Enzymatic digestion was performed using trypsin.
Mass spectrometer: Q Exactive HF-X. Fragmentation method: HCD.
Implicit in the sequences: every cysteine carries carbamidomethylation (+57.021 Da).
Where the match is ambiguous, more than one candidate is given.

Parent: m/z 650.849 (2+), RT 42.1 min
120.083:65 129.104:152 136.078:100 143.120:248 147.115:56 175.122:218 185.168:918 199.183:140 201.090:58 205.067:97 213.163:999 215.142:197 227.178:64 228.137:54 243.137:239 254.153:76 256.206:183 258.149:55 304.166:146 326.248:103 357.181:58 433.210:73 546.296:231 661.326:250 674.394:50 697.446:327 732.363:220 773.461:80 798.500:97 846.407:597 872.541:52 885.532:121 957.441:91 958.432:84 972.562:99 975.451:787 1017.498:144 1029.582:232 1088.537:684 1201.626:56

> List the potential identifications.
* VLIENADLEER [very high, 99%]

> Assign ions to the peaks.
y1 (175.12), a2 (185.17), internal-LI-CO (199.18), b2 (213.16), internal-IE-CO (215.14), internal-LI (227.18), internal-IE (243.14), y2 (304.17), b3 (326.25), internal-IEN (357.18), y3 (433.21), y4 (546.30), y5 (661.33), y6 (732.36), y7 (846.41), y8-H2O (957.44), y8-NH3 (958.43), y8 (975.45), y9 (1088.54), y10 (1201.63)

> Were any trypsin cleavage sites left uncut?
None.

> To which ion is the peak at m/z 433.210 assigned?
The signal at m/z 433.210 is annotated y3: the last 3 residues (EER), charge 1+.